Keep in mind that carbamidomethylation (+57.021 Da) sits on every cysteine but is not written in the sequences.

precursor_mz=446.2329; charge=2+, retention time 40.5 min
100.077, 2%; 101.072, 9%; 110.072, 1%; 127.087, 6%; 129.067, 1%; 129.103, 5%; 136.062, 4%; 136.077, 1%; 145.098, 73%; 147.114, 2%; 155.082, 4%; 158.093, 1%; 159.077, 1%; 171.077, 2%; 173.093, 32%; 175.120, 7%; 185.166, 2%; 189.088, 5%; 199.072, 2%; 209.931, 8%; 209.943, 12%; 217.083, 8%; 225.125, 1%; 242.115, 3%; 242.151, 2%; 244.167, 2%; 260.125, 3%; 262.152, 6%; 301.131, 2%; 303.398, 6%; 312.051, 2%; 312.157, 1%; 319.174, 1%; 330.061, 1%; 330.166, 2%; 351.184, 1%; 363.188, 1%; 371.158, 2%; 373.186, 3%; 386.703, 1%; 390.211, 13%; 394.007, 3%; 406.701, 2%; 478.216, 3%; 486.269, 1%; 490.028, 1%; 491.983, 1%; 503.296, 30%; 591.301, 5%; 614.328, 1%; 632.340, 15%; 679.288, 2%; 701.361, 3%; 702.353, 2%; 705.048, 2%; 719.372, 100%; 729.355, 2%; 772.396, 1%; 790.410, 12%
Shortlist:
- TASELQSR (prob. 99%)
Modifications: none
Mass error: +6.1 ppm
Cleavages seen: 7 of 7
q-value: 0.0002
Precursor neutral mass: 890.451 Da
Interpreted peaks:
100.077, 2% = n/a; 101.072, 9% = imm. Q; 110.072, 1% = n/a; 127.087, 6% = n/a; 129.067, 1% = n/a; 129.103, 5% = n/a; 136.062, 4% = n/a; 136.077, 1% = n/a; 145.098, 73% = a2+; 147.114, 2% = n/a; 155.082, 4% = b2-H2O+; 158.093, 1% = y1-NH3+; 159.077, 1% = int. AS; 171.077, 2% = n/a; 173.093, 32% = b2+; 175.120, 7% = y1+; 185.166, 2% = n/a; 189.088, 5% = int. SE-CO; 199.072, 2% = int. SE-H2O; 209.931, 8% = n/a; 209.943, 12% = n/a; 217.083, 8% = int. SE; 225.125, 1% = n/a; 242.115, 3% = b3-H2O+; 242.151, 2% = int. LQ; 244.167, 2% = n/a; 260.125, 3% = b3+; 262.152, 6% = y2+; 301.131, 2% = n/a; 303.398, 6% = n/a; 312.051, 2% = n/a; 312.157, 1% = int. SEL-H2O; 319.174, 1% = n/a; 330.061, 1% = n/a; 330.166, 2% = int. SEL; 351.184, 1% = y6-H2O++; 363.188, 1% = n/a; 371.158, 2% = b4-H2O+; 373.186, 3% = y3-NH3+; 386.703, 1% = y7-H2O++; 390.211, 13% = y3+; 394.007, 3% = n/a; 406.701, 2% = n/a; 478.216, 3% = n/a; 486.269, 1% = y4-NH3+; 490.028, 1% = n/a; 491.983, 1% = n/a; 503.296, 30% = y4+; 591.301, 5% = n/a; 614.328, 1% = y5-H2O+; 632.340, 15% = y5+; 679.288, 2% = n/a; 701.361, 3% = y6-H2O+; 702.353, 2% = n/a; 705.048, 2% = n/a; 719.372, 100% = y6+; 729.355, 2% = n/a; 772.396, 1% = y7-H2O+; 790.410, 12% = y7+

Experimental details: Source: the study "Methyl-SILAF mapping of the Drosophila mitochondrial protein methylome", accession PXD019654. This sample is of Drosophila melanogaster origin. The digesting enzyme was trypsin. The peptide ions were fragmented by HCD.